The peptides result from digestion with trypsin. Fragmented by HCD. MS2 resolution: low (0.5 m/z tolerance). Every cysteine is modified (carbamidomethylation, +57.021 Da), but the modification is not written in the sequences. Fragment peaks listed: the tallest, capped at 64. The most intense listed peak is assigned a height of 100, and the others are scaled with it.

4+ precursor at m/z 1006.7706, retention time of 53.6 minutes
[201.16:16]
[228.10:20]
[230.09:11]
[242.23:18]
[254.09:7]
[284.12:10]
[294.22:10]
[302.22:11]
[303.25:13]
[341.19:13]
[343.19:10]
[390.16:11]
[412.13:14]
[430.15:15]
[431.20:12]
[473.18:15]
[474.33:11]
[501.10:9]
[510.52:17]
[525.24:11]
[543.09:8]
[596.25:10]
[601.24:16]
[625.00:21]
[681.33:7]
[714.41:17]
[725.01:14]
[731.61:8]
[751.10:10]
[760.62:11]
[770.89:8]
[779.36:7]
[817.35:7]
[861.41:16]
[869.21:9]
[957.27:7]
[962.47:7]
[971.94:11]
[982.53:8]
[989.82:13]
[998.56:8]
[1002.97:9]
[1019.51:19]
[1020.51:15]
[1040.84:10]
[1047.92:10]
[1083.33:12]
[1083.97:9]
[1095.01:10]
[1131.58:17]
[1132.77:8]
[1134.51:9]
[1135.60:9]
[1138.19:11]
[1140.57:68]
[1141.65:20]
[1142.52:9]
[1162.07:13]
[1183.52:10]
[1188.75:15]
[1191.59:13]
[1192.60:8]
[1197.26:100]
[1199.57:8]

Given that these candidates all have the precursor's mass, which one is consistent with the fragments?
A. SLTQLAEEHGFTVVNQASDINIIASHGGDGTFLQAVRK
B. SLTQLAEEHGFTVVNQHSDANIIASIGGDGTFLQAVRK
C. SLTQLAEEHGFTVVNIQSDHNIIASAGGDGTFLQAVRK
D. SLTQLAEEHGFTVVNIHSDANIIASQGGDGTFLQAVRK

B: SLTQLAEEHGFTVVNQHSDANIIASIGGDGTFLQAVRK.

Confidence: very strong
Fragment matches:
| m/z | ion |
|---|---|
| 284.12 | b(3)-H2O |
| 302.22 | b(3) |
| 303.25 | y(2) |
| 412.13 | b(4)-H2O |
| 430.15 | b(4) |
| 473.18 | y(4) |
| 525.24 | b(5)-H2O |
| 596.25 | b(6)-H2O or y(11)++ |
| 601.24 | y(5) |
| 625.00 | y(12)++ |
| 681.33 | y(13)++ |
| 714.41 | y(6) |
| 725.01 | y(14)++ |
| 760.62 | b(21)+++ or y(15)++ |
| 817.35 | y(16)++ |
| 861.41 | y(7) |
| 962.47 | y(8) |
| 989.82 | b(18)++ |
| 1019.51 | y(9) |
| 1020.51 | y(9) M+1 |
| 1047.92 | b(19)++ |
| 1134.51 | y(10) |
| 1135.60 | y(22)++ |
| 1191.59 | y(11) |
| 1192.60 | y(11) M+1 |
| 1199.57 | y(23)++ |